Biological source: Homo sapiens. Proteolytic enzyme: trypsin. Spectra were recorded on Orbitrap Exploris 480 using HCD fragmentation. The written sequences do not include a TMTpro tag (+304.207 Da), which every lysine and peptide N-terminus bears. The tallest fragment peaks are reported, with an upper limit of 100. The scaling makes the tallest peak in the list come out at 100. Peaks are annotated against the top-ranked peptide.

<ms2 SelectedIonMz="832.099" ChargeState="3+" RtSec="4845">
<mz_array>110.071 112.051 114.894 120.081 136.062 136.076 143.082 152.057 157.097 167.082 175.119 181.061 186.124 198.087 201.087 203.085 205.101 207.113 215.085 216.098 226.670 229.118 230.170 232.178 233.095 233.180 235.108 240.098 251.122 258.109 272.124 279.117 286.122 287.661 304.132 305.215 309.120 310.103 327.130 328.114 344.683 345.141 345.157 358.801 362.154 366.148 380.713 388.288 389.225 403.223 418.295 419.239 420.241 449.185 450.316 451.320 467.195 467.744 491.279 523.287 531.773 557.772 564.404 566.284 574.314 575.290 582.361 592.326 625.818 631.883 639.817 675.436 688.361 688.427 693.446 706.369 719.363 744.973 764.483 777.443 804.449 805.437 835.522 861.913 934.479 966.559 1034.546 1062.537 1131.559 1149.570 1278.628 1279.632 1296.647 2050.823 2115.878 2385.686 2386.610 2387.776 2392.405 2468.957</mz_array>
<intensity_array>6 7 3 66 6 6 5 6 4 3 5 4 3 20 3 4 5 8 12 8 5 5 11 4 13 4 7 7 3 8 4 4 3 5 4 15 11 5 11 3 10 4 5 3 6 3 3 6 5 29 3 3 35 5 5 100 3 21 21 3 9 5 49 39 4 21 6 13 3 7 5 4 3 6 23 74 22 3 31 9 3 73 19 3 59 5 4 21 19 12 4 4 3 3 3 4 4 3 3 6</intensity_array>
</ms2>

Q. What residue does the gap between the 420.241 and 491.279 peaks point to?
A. gap=71.038; residue=alanine (A); residue mass=71.037

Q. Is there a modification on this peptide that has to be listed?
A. Yes. On the peptide: deamidation on N1.

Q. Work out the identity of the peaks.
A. {"y(1)": 451.32, "y(2)": 564.40, "y(3)": 693.45, "y(4)": 764.48, "y(5)": 835.52, "y(6)": 966.56, "b(1)": 420.24, "b(2)": 491.28, "b(3)": 592.33, "b(4)": 706.37, "b(5)": 805.44, "b(6)": 934.48, "b(7)": 1062.54, "b(8)": 1149.57, "b(9)": 1296.65, "y(3)-18": 675.44, "b(3)-18": 574.31, "b(4)-18": 688.36, "b(8)-18": 1131.56, "b(9)-18": 1278.63, "a(5)": 777.44, "a(7)": 1034.55, "internal-AA": 143.08, "internal-TN-18": 198.09, "internal-AE": 201.09, "internal-MA": 203.09, "internal-MT-28": 205.10, "internal-SF-28": 207.11, "internal-MT-18": 215.09, "internal-TN": 216.10, "internal-VE": 229.12, "internal-MT": 233.10, "internal-SF": 235.11, "internal-EQ-18": 240.10, "internal-FM-28": 251.12, "internal-EQ": 258.11, "internal-AAE": 272.12, "internal-FM": 279.12, "internal-TMA-18": 286.12, "internal-TMA": 304.13, "internal-EQS-18": 327.13, "internal-EQS": 345.14, "internal-SFM": 366.15, "internal-SFMT": 467.20, "immonium F": 120.08, "whole tag": 305.22, "b(9)-18 isotope": 1279.63}

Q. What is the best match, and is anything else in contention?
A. N[+0.9840]ATNVEQSFMTMAAEIK
ID confidence: 99%

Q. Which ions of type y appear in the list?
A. y1, y2, y3, y4, y5 and y6.

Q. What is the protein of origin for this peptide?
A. Ras-related protein Rab-1A (RAB1A, P62820), residues 157 to 173.